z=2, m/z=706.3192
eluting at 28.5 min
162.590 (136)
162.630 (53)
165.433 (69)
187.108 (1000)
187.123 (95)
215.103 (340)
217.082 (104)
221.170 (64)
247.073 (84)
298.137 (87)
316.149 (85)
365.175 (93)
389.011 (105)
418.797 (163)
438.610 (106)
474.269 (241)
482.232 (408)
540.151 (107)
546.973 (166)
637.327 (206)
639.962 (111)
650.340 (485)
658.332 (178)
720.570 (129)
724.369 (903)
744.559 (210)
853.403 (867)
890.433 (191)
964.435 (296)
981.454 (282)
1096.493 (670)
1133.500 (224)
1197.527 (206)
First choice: DVTDQESYNNVK
Match probability: 99%
Formula: C58H90N16O25
Error: -1.7 ppm
Matched intensity: 67%
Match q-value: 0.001
Peptide ends: one end was not made by the enzyme
Residues whose order the peaks leave open: D1-V2, N9-K12
Peak identities: y4 (474.269), y5 (637.327), y6 (724.369), y7 (853.403), y8 (981.454), y9 (1096.493), y10 (1197.527), b2 (215.103), b3 (316.149), y8-NH3 (964.435), y8-H2O++ (482.232), b3-H2O (298.137), a2 (187.108), internal TD (217.082)

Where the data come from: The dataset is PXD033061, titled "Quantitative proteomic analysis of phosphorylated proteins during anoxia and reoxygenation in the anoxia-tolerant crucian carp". The biological material was derived from Carassius carassius. Proteolysis: trypsin. Data acquired on Q Exactive.